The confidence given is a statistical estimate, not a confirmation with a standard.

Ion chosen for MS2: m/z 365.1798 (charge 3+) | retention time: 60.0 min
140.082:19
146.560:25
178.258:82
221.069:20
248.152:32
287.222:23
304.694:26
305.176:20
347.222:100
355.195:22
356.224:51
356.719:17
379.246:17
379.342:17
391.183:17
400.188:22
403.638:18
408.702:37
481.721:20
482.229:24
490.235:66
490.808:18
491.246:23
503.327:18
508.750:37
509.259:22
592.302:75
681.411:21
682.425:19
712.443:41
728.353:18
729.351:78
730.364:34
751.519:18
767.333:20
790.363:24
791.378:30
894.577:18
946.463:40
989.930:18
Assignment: MRWTHSYL - 0.99
Modifications: none | Formula: C50H72N14O12S | Error: +0.1 ppm | Matched intensity: 38% | Cleavages seen: 7 of 7 | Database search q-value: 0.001 | Protein: Basement membrane-specific heparan sulfate proteoglycan core protein (HSPG2, P98160) | Position in protein: 46-53 | Measured neutral mass: 1092.518 Da | Residues the ladder does not order: none
Labelled peaks:
305.176: c2
391.183: b6-H2O(2+)
400.188: b6(2+)
408.702: c6(2+)
481.721: b7(2+)
490.235: c7(2+)
491.246: c3
592.302: c4
728.353: c5-H
729.351: c5
790.363: z6
791.378: z6+H
946.463: z7

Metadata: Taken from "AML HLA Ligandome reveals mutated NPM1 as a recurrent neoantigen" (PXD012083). Origin (species): Homo sapiens. Conditions of this sample: clinical group: acute myeloid leukemia; extract: HLA-bound peptides (immunoprecipitation). The peptides went into the measurement without being digested by a protease. Tandem mass spectra were obtained by EThcD.